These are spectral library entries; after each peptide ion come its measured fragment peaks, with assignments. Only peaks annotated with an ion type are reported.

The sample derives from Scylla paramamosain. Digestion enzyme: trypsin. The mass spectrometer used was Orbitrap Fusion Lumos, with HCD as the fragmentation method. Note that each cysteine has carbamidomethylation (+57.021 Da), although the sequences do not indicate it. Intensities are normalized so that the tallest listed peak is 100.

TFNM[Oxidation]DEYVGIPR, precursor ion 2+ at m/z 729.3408
(102.055,5) (imm(E))
(120.081,44) (imm(F))
(136.076,21) (imm(Y))
(158.092,6) (y1-NH3)
(171.113,5) (GI internal)
(175.119,27) (y1)
(221.128,100) (a2)
(231.113,5) (b2-H2O)
(245.077,5) (DE internal)
(249.123,19) (b2)
(255.145,39) (y2-NH3)
(262.085,8) (NM[Oxidation] internal)
(262.119,6) (FN internal)
(272.171,58) (y2)
(320.160,6) (YVG internal)
(345.156,5) (b3-H2O)
(442.277,53) (y4)
(541.345,30) (y5)
(704.408,45) (y6)
(815.440,11) (y7-H2O)
(833.450,44) (y7)
(948.477,36) (y8)
(1031.515,25) (y9-CH4SO)
(1145.557,35) (y10-CH4SO)
P(correct): 99%